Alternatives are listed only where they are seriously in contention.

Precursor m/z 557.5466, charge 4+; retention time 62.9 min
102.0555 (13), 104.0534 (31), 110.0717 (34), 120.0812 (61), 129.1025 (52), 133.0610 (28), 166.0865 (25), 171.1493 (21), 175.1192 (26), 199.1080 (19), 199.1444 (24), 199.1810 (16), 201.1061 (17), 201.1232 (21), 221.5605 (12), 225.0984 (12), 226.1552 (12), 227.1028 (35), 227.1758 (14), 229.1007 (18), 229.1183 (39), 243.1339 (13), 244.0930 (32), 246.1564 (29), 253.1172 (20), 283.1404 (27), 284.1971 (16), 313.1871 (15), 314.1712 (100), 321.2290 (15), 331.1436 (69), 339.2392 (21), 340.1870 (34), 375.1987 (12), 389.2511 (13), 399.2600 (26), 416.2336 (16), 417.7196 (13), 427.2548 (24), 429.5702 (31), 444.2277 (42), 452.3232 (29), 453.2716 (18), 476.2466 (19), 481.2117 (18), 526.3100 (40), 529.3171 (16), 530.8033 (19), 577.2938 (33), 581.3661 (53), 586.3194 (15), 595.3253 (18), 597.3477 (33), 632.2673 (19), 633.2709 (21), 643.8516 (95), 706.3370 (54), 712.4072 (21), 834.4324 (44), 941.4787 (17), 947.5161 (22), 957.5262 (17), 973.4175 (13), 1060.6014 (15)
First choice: KPLLEMNDPELLKETTEAR (prob. 0.99)
PTMs: none | Monoisotopic mass: 2226.1566 Da | Mass error: +0.3 ppm | Share of listed intensity explained: 41% | Bonds covered: 16 of 18 | From protein: Ribosome-releasing factor 2, mitochondrial (GFM2, Q969S9) | Residues: 259-277 | Stretches of unproven order: K1-P2, N7-D8
What each peak is:
175.1192,y1
246.1564,y2
375.1987,y3
476.2466,y4
577.2938,y5
706.3370,y6
834.4324,y7
417.7196,y7^2+
947.5161,y8
1060.6014,y9
530.8033,y9^2+
595.3253,y10^2+
643.8516,y11^2+
429.5702,y11^3+
226.1552,b2
339.2392,b3
452.3232,b4
581.3661,b5
712.4072,b6
941.4787,b8
586.3194,y10-H2O^2+
321.2290,b3-H2O
340.1870,internal PEL
453.2716,internal PLLE
102.0555,imm. E
104.0534,imm. M
Looks chimeric with: DQMSHLFNVAHTLR (3+, m/z 556.95): b2 244.0930, y3 389.2511, y4 526.3100, y5 597.3477, y8 957.5262, b8 973.4175

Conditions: This one is from Homo sapiens. Sample details: material: kidney tissue; method: LC-MS/MS, Q Exactive HF. Enzymatic digestion was performed using trypsin. Tandem mass spectra were obtained by HCD.